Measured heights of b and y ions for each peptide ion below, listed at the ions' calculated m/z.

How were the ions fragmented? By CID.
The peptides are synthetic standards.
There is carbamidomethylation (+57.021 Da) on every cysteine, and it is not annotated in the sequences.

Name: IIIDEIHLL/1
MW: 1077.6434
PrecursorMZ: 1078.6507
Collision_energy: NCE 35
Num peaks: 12
340.259 1 b3+
382.245 8 y3+
455.286 1 b4+
495.329 3 y4+
584.329 7 b5+
624.372 2 y5+
697.413 7 b6+
739.398 2 y6+
834.472 62 b7+
852.483 2 y7+
947.556 100 b8+
965.567 2 y8+

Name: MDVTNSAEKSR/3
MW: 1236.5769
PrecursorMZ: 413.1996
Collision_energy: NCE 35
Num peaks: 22
131.579 1 y2++
175.119 1 y1+
247.075 17 b2+
260.148 1 y4++
262.151 1 y2+
295.666 1 y5++
339.182 3 y6++
346.143 4 b3+
390.246 4 y3+
396.204 6 y7++
446.728 32 y8++
447.191 32 b4+
496.262 55 y9++
519.289 1 y4+
532.240 1 b10++
553.775 100 y10++
561.234 1 b5+
590.326 1 y5+
648.266 1 b6+
677.358 1 y6+
719.303 1 b7+
848.345 1 b8+

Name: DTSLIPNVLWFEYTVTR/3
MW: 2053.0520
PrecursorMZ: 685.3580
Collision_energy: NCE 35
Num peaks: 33
217.082 3 b2+
276.167 1 y2+
304.114 1 b3+
320.177 1 y5++
375.235 1 y3+
384.698 1 y6++
417.198 6 b4+
458.232 4 y7++
476.283 2 y4+
530.282 14 b5+
551.272 5 y8++
607.814 10 y9++
627.335 4 b6+
639.346 9 y5+
657.348 9 y10++
714.370 1 y11++
741.378 2 b7+
762.896 100 y12++
768.389 4 y6+
819.438 62 y13++
840.446 4 b8+
875.980 27 y14++
915.457 5 y7+
919.496 76 y15++
953.530 2 b9+
970.020 1 y16++
1101.536 3 y8+
1139.609 3 b10+
1214.620 1 y9+
1286.678 1 b11+
1415.721 1 b12+
1524.785 1 y12+
1578.784 1 b13+

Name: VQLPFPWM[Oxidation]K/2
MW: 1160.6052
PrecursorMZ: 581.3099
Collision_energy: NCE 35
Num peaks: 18
228.134 33 b2+
294.148 2 y2+
341.218 32 b3+
362.678 1 y5++
411.204 1 y6++
438.271 1 b4+
467.746 9 y7++
480.228 1 y3+
531.776 2 y8++
577.280 1 y4+
585.340 1 b5+
682.392 1 b6+
724.349 2 y5+
821.401 100 y6+
868.472 1 b7+
934.486 41 y7+
1015.507 4 b8+
1062.544 1 y8+

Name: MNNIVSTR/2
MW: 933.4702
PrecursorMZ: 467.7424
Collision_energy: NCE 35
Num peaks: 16
175.119 4 y1+
246.091 23 b2+
276.167 5 y2+
288.179 1 y5++
345.201 2 y6++
360.134 23 b3+
363.199 38 y3+
402.222 2 y7++
462.267 100 y4+
473.218 5 b4+
572.286 12 b5+
575.351 17 y5+
659.318 3 b6+
689.394 34 y6+
760.366 1 b7+
803.437 10 y7+

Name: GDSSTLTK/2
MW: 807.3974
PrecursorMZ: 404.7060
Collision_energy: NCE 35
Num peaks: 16
147.113 7 y1+
173.056 8 b2+
248.160 4 y2+
260.088 4 b3+
275.166 3 y5++
318.682 4 y6++
347.120 3 b4+
361.245 5 y3+
376.195 100 y7++
448.167 3 b5+
462.292 6 y4+
549.324 7 y5+
561.251 2 b6+
636.356 21 y6+
662.299 4 b7+
751.383 1 y7+

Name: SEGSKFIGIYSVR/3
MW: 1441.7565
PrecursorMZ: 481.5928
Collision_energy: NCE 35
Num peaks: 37
175.119 1 y1+
181.113 1 y3++
217.082 12 b2+
245.119 1 b5++
262.645 9 y4++
274.103 3 b3+
274.187 3 y2+
318.653 1 b6++
319.187 3 y5++
347.698 3 y6++
361.135 20 b4+
361.219 20 y3+
375.195 2 b7++
403.706 3 b8++
404.240 2 y7++
460.248 11 b9++
489.230 1 b5+
524.283 41 y4+
541.779 5 b10++
541.821 5 y9++
585.295 4 b11++
585.338 4 y10++
613.848 100 y11++
634.830 1 b12++
636.299 3 b6+
637.367 3 y5+
678.370 1 y12++
694.388 8 y6+
749.383 4 b7+
806.404 14 b8+
807.472 6 y7+
919.488 6 b9+
954.541 1 y8+
1082.552 1 b10+
1082.636 1 y9+
1169.584 1 b11+
1169.668 1 y10+

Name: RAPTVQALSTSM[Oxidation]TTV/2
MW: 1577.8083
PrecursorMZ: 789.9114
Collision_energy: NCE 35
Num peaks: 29
228.146 3 b2+
320.182 4 y3+
325.198 1 b3+
419.251 5 b8++
426.246 11 b4+
467.217 5 y4+
513.291 1 b10++
525.314 31 b5+
554.249 22 y5+
630.324 7 b12++
653.373 49 b6+
655.297 34 y6+
680.848 33 b13++
724.410 57 b7+
731.372 67 b14++
742.329 50 y7+
837.494 100 b8+
855.413 35 y8+
924.526 37 b9+
926.450 29 y9+
1025.574 78 b10+
1054.509 29 y10+
1112.606 19 b11+
1153.577 6 y11+
1254.625 1 y12+
1259.641 19 b12+
1351.677 16 y13+
1360.689 6 b13+
1422.714 1 y14+

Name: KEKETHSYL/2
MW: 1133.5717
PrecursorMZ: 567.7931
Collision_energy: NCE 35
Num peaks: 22
258.145 4 b2+
260.132 1 y4++
295.165 19 y2+
310.656 1 y5++
375.177 1 y6++
377.198 6 b6++
382.197 5 y3+
386.240 4 b3+
420.714 11 b7++
439.224 3 y7++
502.246 100 b8++
503.746 6 y8++
515.282 7 b4+
519.256 11 y4+
616.330 7 b5+
620.304 14 y5+
749.346 6 y6+
753.389 31 b6+
840.421 25 b7+
877.441 19 y7+
1003.484 1 b8+
1006.484 25 y8+

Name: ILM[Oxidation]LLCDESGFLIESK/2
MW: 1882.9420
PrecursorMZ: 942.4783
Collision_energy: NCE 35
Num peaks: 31
363.187 21 y3+
374.211 14 b3+
476.271 17 y4+
487.295 14 b4+
505.264 1 y9++
589.356 21 y5+
600.379 21 b5+
642.792 1 y11++
699.334 2 y12++
736.424 39 y6+
755.877 1 y13++
760.410 12 b6+
793.445 35 y7+
829.394 27 y14++
875.437 8 b7+
880.477 23 y8+
885.936 5 y15++
1004.479 12 b8+
1009.520 14 y9+
1091.511 10 b9+
1124.547 33 y10+
1148.533 5 b10+
1284.578 100 y11+
1295.601 24 b11+
1397.662 30 y12+
1408.685 24 b12+
1510.746 18 y13+
1521.769 43 b13+
1650.812 14 b14+
1657.781 2 y14+
1737.844 2 b15+

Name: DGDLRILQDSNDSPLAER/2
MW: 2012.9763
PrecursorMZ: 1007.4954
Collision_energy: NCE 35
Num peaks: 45
288.083 1 b3+
304.162 1 y2+
375.199 1 y3+
401.167 1 b4+
488.283 1 y4+
513.764 1 b9++
552.252 1 y10++
557.268 1 b5+
557.280 1 b10++
585.336 2 y5+
614.302 1 b11++
616.281 1 y11++
670.352 1 b6+
671.815 1 b12++
672.367 39 y6+
715.331 1 b13++
729.365 1 y13++
783.436 1 b7+
787.394 1 y7+
807.416 1 y14++
820.400 1 b15++
855.918 1 b16++
863.958 100 y15++
901.437 1 y8+
911.495 4 b8+
920.440 1 b17++
921.471 2 y16++
949.982 43 y17++
988.469 22 y9+
1026.521 17 b9+
1103.496 2 y10+
1113.553 1 b10+
1227.596 4 b11+
1231.555 2 y11+
1342.623 28 b12+
1344.639 3 y12+
1429.655 2 b13+
1457.723 2 y13+
1526.708 1 b14+
1613.824 1 y14+
1639.792 1 b15+
1710.829 1 b16+
1726.908 1 y15+
1839.872 2 b17+
1841.935 1 y16+